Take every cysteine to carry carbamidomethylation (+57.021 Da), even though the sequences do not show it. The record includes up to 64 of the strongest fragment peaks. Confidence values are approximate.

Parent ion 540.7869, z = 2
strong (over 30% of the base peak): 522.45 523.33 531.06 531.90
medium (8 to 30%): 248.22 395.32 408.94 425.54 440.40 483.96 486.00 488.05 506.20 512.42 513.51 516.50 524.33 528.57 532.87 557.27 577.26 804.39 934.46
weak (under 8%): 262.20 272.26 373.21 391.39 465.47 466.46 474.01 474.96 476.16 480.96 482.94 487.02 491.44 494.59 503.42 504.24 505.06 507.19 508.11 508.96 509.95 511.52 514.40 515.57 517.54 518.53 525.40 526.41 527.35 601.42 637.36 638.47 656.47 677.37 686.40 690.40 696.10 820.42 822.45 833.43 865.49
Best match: GGSGGKLEFTK
Confidence: almost certain, 99%
Could also be: -
Formula: C47H77N13O16; Calculated mass: 1079.5611 Da; Precursor mass error: -1.7 ppm; Explained intensity: 37%; Observed mass: 1079.559 Da
Identified fragments: precursor-H2O++ at 531.90; y9++ at 483.96; y4-H2O+ at 506.20; y4+ at 524.33; y10++ at 512.42; y3+ at 395.32; y8++ at 440.40; b7+ at 557.27; b10+ at 934.46; y2+ at 248.22; y7-H2O+ at 804.39; b9+ at 833.43; b8+ at 686.40; y5+ at 637.36; y4+ M+1 at 525.40; y7+ at 822.45

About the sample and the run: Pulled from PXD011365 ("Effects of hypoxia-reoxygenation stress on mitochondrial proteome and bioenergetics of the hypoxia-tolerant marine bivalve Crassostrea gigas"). This one is from Magallana gigas. Experimental condition: material: gill mitochondria; extract: phosphoprotein-enriched mitochondrial proteins. Proteolysis was carried out with trypsin. Fragments were measured at unit resolution, so match them within 0.5 m/z.